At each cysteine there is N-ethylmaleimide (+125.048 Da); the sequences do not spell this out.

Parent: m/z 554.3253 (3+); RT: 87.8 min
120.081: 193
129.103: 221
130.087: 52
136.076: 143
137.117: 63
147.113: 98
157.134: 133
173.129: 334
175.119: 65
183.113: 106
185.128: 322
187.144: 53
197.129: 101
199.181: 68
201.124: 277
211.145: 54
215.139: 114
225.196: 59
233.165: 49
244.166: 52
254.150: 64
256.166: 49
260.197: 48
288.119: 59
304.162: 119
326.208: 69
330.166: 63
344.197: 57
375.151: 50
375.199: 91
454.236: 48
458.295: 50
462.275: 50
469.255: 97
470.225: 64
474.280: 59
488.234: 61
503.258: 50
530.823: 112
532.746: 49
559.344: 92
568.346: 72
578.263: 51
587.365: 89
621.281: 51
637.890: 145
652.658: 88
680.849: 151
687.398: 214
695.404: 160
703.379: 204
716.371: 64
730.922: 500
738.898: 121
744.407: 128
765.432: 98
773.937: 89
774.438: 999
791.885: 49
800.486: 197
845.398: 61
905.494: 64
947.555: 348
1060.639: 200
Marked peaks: {"185.128": "y_1", "458.295": "y_3", "559.344": "y_4", "687.398": "y_5", "800.486": "y_6", "947.555": "y_7", "474.280": "y_7(2+)", "1060.639": "y_8", "530.823": "y_8(2+)", "587.365": "y_9(2+)", "637.890": "y_10(2+)", "695.404": "y_11(2+)", "730.922": "y_12(2+)", "774.438": "y_13(2+)", "201.124": "b_2", "488.234": "b_5", "765.432": "y_13-18(2+)", "183.113": "b_2-18", "254.150": "b_3-18", "470.225": "b_5-18", "173.129": "a_2", "244.166": "a_3", "187.144": "internal-TL-28", "197.129": "internal-TL-18", "215.139": "internal-TL", "288.119": "internal-ADT", "330.166": "internal-DTL", "375.151": "internal-SADT", "120.081": "F immonium"}
Possible sequences:
1. ISADTLLFLQTHK(+8)R(+10) (confidence 99%)
PTMs: a heavy SILAC label on K13 and a heavy SILAC label on R14
Formula: C62[13C]12H123N15[15N]6O21
Calculated mass: 1659.9427 Da
Mass error: +6.8 ppm
Share of listed intensity explained: 64%
Backbone bonds with an ion: 12 of 13
Species: Drosophila melanogaster
Residues the ladder does not order: H12-K13

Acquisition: organism=Drosophila melanogaster. Protein digestion was performed with trypsin. The peptide ions were fragmented by HCD; the mass spectrometer was Q Exactive Plus.